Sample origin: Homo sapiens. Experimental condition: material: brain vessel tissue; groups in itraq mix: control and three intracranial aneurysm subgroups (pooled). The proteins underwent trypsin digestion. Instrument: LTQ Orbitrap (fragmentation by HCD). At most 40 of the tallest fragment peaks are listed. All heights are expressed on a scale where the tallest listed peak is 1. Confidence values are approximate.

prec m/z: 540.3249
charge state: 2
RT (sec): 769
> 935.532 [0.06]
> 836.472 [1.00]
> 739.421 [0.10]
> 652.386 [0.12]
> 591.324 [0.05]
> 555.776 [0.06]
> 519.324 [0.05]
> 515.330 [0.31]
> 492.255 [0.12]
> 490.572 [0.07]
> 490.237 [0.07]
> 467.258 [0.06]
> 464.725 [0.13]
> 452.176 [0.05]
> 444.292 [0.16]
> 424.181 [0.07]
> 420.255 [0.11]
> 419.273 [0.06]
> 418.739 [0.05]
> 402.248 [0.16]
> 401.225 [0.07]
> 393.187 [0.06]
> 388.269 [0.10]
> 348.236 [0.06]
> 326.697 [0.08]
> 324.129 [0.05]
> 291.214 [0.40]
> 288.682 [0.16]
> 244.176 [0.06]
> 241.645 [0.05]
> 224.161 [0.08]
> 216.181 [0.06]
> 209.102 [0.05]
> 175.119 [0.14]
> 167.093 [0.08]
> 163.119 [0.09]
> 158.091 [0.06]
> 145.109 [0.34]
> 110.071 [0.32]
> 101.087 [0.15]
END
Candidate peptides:
1) [iTRAQ4plex]-VPSHAVVAR [confident, 99%]
Share of listed intensity explained: 58%
Precursor neutral mass: 1078.635 Da
Fragment annotation:
* 836.472 = y8
* 145.109 = tag ion
* 110.071 = H immonium
* 515.330 = y5
* 444.292 = y4
* 175.119 = y1
* 492.255 = internal-PSHAV
* 652.386 = y6
* 739.421 = y7
* 326.697 = y6^2
* 216.181 = a1
* 158.091 = y1-NH3
* 393.187 = internal-PSHA
* 244.176 = b1
* 591.324 = internal-PSHAVV
* 209.102 = internal-HA
* 418.739 = y8^2